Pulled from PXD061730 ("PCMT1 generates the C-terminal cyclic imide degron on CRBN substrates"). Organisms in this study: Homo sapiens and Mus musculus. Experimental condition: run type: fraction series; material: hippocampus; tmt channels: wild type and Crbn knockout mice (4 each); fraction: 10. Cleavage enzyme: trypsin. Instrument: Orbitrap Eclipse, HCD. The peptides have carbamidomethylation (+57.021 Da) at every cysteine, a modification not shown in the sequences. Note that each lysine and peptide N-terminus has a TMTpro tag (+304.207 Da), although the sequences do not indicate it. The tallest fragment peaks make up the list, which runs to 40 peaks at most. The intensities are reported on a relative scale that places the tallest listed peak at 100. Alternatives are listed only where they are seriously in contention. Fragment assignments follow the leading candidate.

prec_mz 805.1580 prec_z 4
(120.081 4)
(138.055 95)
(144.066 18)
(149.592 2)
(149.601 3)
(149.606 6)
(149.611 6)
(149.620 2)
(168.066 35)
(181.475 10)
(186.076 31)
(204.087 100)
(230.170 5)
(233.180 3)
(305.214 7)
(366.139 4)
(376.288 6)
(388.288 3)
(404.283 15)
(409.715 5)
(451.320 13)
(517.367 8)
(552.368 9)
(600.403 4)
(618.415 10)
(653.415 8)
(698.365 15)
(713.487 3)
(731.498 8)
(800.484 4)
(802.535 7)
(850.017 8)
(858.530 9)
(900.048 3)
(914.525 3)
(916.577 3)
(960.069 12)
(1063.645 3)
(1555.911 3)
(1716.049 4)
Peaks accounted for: HexNAc 204.087; HexNAc fragment 138.055; HexNAc-2H2O 168.066; HexNAc-H2O 186.076; HexNAc fragment 144.066; b1 404.283; y1 451.320; Y1(2+) 960.069; b3 618.415; y2 552.368; Y0(2+) 858.530; b2 517.367; y3 653.415; b4 731.498; whole tag 305.214; b5 802.535; a1 376.288; Y0 1716.049; y4 800.484; immonium F 120.081; HexHexNAc 366.139; b3-H2O 600.403; b6 916.577; y5 914.525; b4-H2O 713.487; b7 1063.645
Putative IDs:
  VLTLAN[Glycan:HexNAc5Hex3]FTTK	probable, 90%
Mods: an N-glycan of composition HexNAc5Hex3 on N6
Chemical formula: C125[13C]14H231N19[15N]4O61
Error: -0.1 ppm
Matched intensity: 85%
Cleavages seen: 9 of 9
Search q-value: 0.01
Protein match: Thy-1 membrane glycoprotein (Thy1, P01831)
Species: Mus musculus
Residues the ladder does not order: none